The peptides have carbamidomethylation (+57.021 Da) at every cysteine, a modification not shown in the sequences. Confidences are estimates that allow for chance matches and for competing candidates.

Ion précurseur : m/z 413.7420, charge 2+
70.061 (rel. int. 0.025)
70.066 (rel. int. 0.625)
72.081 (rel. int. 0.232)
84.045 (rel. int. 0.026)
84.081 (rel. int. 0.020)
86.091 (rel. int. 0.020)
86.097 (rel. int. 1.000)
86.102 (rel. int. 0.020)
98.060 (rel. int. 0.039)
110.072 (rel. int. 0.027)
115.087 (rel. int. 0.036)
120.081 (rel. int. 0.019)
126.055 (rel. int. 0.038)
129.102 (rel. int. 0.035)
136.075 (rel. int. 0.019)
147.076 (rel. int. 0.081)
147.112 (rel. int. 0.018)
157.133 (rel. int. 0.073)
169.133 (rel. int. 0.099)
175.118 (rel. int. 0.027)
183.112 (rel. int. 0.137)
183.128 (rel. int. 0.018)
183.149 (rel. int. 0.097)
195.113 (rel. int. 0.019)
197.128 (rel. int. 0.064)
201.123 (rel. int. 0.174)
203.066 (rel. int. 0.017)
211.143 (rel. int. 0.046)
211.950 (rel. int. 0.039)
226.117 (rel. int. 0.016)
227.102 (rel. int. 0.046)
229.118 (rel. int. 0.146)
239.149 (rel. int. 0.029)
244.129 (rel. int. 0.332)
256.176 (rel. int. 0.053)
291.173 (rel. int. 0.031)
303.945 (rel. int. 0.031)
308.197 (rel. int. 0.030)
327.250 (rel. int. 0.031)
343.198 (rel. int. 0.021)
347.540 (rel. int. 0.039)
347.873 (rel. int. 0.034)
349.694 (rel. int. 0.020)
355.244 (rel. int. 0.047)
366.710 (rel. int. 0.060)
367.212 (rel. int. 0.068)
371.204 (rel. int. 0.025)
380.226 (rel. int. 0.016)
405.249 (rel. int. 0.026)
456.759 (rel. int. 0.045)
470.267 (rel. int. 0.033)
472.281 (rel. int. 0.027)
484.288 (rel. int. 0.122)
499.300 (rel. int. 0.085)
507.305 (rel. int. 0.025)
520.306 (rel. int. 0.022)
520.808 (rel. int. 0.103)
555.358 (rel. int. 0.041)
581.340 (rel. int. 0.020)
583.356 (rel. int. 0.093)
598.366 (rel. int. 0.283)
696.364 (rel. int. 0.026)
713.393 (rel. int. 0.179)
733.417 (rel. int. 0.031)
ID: LDVRVPQ, 0.99
Modified residues: none
Molecular formula: C36H63N11O11
Precursor mass error: -1.7 ppm
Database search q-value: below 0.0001
Order not shown by the fragments: none
Annotated peaks:
m/z 70.066: immonium P
m/z 72.081: immonium V
m/z 84.045: immonium Q-NH3
m/z 86.097: immonium L/I
m/z 147.076: y1
m/z 169.133: int VP-CO
m/z 197.128: int VP
m/z 201.123: a2
m/z 226.117: y2-H2O
m/z 227.102: y2-NH3
m/z 229.118: b2
m/z 244.129: y2
m/z 256.176: int VR
m/z 291.173: y5-NH3++
m/z 343.198: y3
m/z 355.244: int VRV
m/z 371.204: int DVR
m/z 484.288: b4
m/z 499.300: y4
m/z 555.358: a5
m/z 581.340: y5-NH3
m/z 583.356: b5
m/z 598.366: y5
m/z 696.364: y6-NH3
m/z 713.393: y6

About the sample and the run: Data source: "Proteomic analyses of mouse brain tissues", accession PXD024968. The sample was prepared from Mus musculus. Enzymatic digestion was performed using trypsin. MS instrument: Q Exactive HF | fragmentation: HCD.